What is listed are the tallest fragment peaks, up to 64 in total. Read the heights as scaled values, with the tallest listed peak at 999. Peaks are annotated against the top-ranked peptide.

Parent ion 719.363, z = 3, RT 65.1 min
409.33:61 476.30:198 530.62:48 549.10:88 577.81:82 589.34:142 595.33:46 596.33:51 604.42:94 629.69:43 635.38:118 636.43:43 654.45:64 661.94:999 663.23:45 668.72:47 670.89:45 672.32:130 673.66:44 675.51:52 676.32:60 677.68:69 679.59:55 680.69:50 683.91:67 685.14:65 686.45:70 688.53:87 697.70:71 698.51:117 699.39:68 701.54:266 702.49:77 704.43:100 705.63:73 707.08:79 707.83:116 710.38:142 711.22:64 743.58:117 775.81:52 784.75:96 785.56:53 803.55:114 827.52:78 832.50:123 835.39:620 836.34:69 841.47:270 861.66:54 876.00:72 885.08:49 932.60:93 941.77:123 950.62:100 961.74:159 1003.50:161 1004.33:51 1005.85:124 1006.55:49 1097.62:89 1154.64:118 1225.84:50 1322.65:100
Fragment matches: y4 at 476.30 | y10^2 at 577.81 | y5 at 589.34 | y11-H2O^2 at 604.42 | y12^2 at 661.94 | y6 at 688.53 | y13^2 at 743.58 | y7 at 803.55 | y8-H2O at 932.60 | y8 or y17^2 at 950.62 | y9 at 1097.62 | y10 at 1154.64 | y11 at 1225.84 | y12 at 1322.65
Plausible peptides:
- VRTDPTYPAGFM[Oxidation]DVISIEK isolated at M+1 [secure]
Modified residues: oxidation on M12 | Formula: C96H151N23O31S | Bonds covered: 9 of 18 | Neutral mass: 2155.067 Da (M+1 peak) | Stretches of unproven order: V1-T6, F11-M12, S16-K19

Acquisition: Conditions of this sample: organism: Lobaria pulmonaria; material: lichen thallus; extract: SDS-PAGE gel band tryptic digest. The peptides result from digestion with trypsin. How were the spectra acquired? On LTQ Orbitrap Elite, using CID. MS2 resolution: low (0.5 m/z tolerance).